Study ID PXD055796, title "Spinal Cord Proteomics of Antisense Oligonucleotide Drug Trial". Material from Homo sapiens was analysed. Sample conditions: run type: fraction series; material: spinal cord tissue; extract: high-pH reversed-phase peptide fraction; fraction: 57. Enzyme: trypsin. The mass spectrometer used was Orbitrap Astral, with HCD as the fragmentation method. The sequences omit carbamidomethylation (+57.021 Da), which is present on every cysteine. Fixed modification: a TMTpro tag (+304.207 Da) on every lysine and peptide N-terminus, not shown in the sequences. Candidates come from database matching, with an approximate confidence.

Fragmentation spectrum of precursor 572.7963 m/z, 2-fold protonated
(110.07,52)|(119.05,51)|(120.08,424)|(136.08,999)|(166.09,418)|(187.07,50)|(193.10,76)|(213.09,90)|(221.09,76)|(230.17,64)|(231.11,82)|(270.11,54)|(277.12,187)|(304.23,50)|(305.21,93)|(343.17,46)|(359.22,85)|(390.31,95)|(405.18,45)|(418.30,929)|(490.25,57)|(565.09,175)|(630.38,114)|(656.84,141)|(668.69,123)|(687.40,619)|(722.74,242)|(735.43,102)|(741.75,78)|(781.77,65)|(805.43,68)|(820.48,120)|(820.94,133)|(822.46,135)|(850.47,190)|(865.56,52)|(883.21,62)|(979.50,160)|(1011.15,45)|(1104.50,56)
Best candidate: LPDGYEF
Estimated probability: 99%
PTMs: only the fixed ones | Formula: C48[13C]7H78N8[15N]2O16 | Error: +0.7 ppm | Intensity explained: 62% | Bond coverage: 3 of 6 | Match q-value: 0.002 | Observed mass: 1143.578 Da
Matched peaks:
ion	m/z
y(1)	166.09
b(1)	418.30
b(4)	687.40
b(6)	979.50
y(2)-H2O	277.12
GY-CO internal	193.10
PD internal	213.09
GY internal	221.09
PDG internal	270.11
Imm-F	120.08
Imm-Y	136.08
intact tag	305.21